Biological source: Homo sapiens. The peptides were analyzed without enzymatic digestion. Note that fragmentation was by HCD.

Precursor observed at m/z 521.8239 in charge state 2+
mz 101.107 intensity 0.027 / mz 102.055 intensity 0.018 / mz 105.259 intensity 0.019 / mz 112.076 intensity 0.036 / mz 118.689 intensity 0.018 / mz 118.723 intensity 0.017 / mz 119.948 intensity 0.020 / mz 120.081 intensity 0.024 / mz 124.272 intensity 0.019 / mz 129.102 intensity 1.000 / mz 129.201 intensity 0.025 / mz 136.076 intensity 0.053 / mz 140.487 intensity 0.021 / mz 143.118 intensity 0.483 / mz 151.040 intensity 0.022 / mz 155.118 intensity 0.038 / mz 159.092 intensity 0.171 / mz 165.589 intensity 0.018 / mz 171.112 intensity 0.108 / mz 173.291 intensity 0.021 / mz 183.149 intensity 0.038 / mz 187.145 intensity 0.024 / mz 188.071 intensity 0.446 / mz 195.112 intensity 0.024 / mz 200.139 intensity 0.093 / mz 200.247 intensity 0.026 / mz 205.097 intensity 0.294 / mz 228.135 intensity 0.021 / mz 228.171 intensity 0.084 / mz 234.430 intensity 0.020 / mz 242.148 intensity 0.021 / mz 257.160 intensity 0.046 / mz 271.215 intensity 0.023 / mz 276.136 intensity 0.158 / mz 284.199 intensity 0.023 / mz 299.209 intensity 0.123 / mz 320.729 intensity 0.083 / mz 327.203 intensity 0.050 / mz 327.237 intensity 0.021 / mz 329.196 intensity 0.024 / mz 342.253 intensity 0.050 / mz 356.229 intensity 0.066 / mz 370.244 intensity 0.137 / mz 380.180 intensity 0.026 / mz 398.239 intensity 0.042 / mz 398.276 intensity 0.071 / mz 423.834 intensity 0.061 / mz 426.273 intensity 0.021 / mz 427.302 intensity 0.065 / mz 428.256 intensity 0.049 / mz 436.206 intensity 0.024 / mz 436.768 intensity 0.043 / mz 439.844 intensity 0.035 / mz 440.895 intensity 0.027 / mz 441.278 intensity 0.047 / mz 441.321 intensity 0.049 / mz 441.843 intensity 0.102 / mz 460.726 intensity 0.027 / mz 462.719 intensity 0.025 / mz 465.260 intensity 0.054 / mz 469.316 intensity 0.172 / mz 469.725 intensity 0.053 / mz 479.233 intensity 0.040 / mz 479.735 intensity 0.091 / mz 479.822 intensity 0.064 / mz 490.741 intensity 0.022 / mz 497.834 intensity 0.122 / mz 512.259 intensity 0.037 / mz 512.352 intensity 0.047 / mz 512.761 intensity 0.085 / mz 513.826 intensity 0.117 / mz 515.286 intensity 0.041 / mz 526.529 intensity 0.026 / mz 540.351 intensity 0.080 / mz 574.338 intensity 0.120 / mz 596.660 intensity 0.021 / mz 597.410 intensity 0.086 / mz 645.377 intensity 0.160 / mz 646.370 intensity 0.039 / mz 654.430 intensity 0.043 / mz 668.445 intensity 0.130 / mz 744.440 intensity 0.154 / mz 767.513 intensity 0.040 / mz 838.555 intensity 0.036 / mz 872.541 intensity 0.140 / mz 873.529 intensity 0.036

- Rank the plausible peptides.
  AVKVAKGLAW [confident, 99%]

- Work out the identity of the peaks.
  {"immonium K": 101.107, "a2": 143.118, "immonium W": 159.092, "b2": 171.112, "y1": 205.097, "internal GLA": 242.148, "internal AKG": 257.160, "a3": 271.215, "y2": 276.136, "b3": 299.209, "internal VAKG": 356.229, "internal AKGL": 370.244, "b4": 398.276, "internal KVAK": 427.302, "y8-NH3 2+": 428.256, "y8 2+": 436.768, "a5": 441.321, "b5": 469.316, "y5": 574.338, "b6": 597.410, "y6": 645.377, "b7": 654.430, "y7": 744.440, "b8": 767.513, "b9": 838.555, "y8": 872.541}

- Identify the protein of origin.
  Protein LLP homolog (LLPH, Q9BRT6), residues 120 to 129.

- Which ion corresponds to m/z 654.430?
  The ion b7 accounts for m/z 654.430: the first 7 residues (AVKVAKG), charge 1+.

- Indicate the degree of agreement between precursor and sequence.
  From the calculated m/z, 521.8240, an error of -0.2 ppm follows.